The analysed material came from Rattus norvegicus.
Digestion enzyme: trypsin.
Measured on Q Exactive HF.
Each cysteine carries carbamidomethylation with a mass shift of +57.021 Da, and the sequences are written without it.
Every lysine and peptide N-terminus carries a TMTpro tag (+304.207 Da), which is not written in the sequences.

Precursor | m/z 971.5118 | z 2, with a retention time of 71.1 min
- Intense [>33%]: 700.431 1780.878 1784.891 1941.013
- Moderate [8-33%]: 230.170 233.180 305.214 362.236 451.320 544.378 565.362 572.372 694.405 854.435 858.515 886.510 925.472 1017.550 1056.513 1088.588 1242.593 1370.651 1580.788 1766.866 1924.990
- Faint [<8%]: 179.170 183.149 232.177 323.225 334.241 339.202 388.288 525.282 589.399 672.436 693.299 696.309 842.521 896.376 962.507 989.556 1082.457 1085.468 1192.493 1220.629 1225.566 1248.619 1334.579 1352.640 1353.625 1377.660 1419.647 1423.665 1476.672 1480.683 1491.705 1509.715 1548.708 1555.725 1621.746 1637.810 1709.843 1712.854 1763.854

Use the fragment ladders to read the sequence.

The 2+ precursor ion, m/z 971.5118, has neutral mass 1941.009 Da.

Start at 19.018 (water plus a proton) and follow the y series from the C-terminus:
y1 451.320: +432.302 = K(+304.21)
y2 565.362: +114.042 = N
y3 694.405: +129.043 = E
y4 854.435: +160.030 = C(+57.02)
y5 925.472: +71.037 = A
y6 1056.513: +131.041 = M
y7 1242.593: +186.080 = W
y8 1370.651: +128.058 = Q
y10 1580.788: +210.137 = possibly L/I + P (order not shown)
Step from the final y ion to the whole peptide (MH+): 361.23 = G with the terminal +304.21

b ladder (N-terminus first), start = proton (1.007):
b1 362.236: +361.229 = G with the terminal +304.21
b3 572.372: +210.136 = possibly L/I + P (order not shown)
b4 700.431: +128.059 = Q
b5 886.510: +186.079 = W
b6 1017.550: +131.040 = M
b7 1088.588: +71.038 = A
b8 1248.619: +160.031 = C(+57.02)
b9 1377.660: +129.041 = E
b10 1491.705: +114.045 = N
End of the b ladder to MH+ - H2O: 432.30 = K(+304.21)

From these steps alone: G[210.136]QWMACENK.

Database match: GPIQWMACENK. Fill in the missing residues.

PI accounts for the 210.136 gap (calc. 210.137).
Calculated mass 1941.010 Da; observed 1941.009 Da.

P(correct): 99%
Fragment ions:
700.43 b4
925.47 y5
1056.51 y6
1017.55 b6
1242.59 y7
886.51 b5
854.44 y4
362.24 b1
572.37 b3
1088.59 b7
544.38 a3
565.36 y2
451.32 y1
1370.65 y8
305.21 intact tag
858.52 a5
694.41 y3
1580.79 y10
1377.66 b9
1353.63 y8-NH3
1248.62 b8
1491.71 b10
672.44 a4
339.20 int. PIQ
989.56 a6
1220.63 a8
962.51 p-H2O++
1225.57 y7-NH3
1352.64 y8-H2O
334.24 a1
525.28 int. PIQW